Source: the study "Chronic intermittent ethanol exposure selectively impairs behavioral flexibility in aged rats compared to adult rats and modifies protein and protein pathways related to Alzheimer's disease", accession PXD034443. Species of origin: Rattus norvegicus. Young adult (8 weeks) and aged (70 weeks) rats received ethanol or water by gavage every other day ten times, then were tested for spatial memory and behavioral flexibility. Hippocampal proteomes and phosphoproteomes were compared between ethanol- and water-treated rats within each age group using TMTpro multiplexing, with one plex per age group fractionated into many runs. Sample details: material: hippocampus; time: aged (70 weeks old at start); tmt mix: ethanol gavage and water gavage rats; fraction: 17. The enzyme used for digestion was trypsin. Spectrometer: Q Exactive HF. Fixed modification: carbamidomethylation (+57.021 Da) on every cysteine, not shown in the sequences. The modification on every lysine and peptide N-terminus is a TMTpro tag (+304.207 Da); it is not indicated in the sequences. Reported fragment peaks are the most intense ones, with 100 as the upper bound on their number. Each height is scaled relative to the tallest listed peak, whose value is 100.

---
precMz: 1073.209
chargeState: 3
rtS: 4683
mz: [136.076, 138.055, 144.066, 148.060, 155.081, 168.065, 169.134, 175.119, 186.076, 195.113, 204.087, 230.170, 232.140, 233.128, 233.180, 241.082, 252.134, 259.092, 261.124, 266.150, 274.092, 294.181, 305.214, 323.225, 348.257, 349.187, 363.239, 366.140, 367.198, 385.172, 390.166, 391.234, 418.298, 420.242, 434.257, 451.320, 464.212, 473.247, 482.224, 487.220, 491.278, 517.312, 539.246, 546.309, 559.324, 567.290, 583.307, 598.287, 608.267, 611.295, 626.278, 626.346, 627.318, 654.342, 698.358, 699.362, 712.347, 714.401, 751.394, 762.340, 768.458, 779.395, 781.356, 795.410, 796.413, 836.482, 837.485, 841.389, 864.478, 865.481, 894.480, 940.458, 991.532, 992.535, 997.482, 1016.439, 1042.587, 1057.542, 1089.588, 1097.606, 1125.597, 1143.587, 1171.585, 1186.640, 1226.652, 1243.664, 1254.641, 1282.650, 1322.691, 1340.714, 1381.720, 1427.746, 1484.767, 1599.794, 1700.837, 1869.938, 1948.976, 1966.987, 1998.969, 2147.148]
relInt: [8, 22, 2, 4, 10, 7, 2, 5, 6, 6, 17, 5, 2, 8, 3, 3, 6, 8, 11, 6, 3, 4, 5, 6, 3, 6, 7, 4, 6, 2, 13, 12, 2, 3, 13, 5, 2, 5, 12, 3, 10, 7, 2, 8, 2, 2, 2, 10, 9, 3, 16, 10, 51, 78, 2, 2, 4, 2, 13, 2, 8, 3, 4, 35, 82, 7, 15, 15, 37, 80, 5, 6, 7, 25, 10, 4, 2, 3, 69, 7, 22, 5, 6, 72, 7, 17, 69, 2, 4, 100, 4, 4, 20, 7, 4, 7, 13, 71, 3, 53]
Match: EGYPLPYEPPATDGSPGPPPVPAPGPGSGR
P(correct): 90%
Modifications: only the fixed ones | Elemental formula: C140[13C]7H218N34[15N]2O45 | Theoretical neutral mass: 3216.6052 Da | Share of listed intensity explained: 27% | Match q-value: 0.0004 | Species: Rattus norvegicus | Precursor neutral mass: 3216.605 Da | Residues the ladder does not order: P6-P19, P24-G25, P26-S28
Peak annotations: 136.076: imm(Y); 175.119: y1; 232.140: y2; 252.134: internal PGP; 266.150: internal PPA; 294.181: internal PPV; 305.214: tag ion; 349.187: internal PGPP; 367.198: internal PPAT; 385.172: internal PATD; 390.166: internal PYE; 391.234: internal PPPV; 434.257: b1; 473.247: y5; 482.224: internal PPATD; 487.220: internal PYEP; 491.278: b2; 539.246: internal PPATDG; 559.324: internal PPPVPA; 626.346: a3; 627.318: y7; 654.342: b3; 698.358: y8; 751.394: b4; 795.410: y9; 836.482: a5; 864.478: b5; 894.480: y10; 991.532: y11; 1282.650: y27(2+); 1322.691: y15-17